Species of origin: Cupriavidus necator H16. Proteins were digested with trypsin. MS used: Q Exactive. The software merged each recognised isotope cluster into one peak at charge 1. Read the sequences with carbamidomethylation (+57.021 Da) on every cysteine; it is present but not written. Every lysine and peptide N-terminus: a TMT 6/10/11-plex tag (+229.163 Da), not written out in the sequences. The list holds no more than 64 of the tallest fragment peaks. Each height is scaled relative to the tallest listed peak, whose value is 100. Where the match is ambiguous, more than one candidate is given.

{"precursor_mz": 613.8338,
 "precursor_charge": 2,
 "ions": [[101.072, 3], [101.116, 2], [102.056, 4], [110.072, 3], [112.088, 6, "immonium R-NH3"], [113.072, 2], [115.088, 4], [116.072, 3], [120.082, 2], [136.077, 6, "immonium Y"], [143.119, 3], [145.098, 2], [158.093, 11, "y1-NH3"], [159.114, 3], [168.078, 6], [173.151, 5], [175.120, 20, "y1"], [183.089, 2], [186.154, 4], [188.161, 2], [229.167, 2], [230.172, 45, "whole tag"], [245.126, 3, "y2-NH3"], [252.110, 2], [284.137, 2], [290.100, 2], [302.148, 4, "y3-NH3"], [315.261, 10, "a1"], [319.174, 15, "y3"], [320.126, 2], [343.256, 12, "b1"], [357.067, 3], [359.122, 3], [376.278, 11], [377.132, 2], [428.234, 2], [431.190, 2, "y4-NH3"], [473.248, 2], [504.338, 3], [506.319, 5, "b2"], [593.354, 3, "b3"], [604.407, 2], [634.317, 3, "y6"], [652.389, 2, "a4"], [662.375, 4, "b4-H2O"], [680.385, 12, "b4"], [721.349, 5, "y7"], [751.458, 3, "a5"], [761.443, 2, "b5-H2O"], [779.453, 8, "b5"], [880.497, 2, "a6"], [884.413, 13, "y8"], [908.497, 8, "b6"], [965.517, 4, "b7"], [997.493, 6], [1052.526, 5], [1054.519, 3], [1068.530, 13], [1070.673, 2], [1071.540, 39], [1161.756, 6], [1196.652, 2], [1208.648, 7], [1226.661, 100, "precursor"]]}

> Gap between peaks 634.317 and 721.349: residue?
Peak-to-peak difference 87.032; matches serine (S), residue mass 87.032.

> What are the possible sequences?
#1 LYSSVQ[Deamidated]GSR - 0.99

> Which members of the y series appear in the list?
y1, y3, y6, y7 and y8.

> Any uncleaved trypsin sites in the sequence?
None present.

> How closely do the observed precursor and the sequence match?
m/z calculated: 613.8326. Resulting error: +2.0 ppm.